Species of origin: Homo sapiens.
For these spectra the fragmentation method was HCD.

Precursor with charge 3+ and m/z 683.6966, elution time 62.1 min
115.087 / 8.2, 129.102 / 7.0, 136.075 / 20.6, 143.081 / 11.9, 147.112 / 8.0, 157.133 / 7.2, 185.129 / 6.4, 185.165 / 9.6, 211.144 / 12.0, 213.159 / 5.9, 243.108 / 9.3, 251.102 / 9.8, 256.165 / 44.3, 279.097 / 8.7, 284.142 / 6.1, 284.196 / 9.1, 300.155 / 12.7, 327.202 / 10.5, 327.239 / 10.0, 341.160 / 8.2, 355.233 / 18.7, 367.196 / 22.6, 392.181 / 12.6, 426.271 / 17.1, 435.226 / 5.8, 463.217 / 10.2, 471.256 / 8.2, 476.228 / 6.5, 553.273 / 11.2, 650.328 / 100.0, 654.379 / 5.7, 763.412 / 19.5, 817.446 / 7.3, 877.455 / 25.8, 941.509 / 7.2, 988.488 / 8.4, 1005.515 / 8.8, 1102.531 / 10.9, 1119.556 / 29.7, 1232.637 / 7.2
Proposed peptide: AALVAIDYINQNLPWGYK (firm)
Formula: C97H145N23O26 | Monoisotopic mass: 2048.0731 Da | Explained intensity: 92% | Source protein: Alpha-2-HS-glycoprotein (AHSG, P02765) | Protein positions: 40-57 | Organism: Homo sapiens | Neutral mass: 2048.068 Da
Annotation: y1 (147.112), y3 (367.196), y4 (553.273), y5 (650.328), y6 (763.412), y7 (877.455), y8 (1005.515), y9 (1119.556), y10 (1232.637), b2 (143.081), b3 (256.165), b4 (355.233), b5 (426.271), b7 (654.379), b8 (817.446), y1-18 (129.102), y8-17 (988.488), y9-17 (1102.531), a2 (115.087), a4 (327.239), AL-28 internal (157.133), AL internal (185.129), LV-28 internal (185.165), LP internal (211.144), LV internal (213.159), NQ internal (243.108), DY-28 internal (251.102), DY internal (279.097), ALV internal (284.196), AID internal (300.155), PWG internal (341.160), IDY internal (392.181), AIDY internal (463.217), Imm-Y (136.075)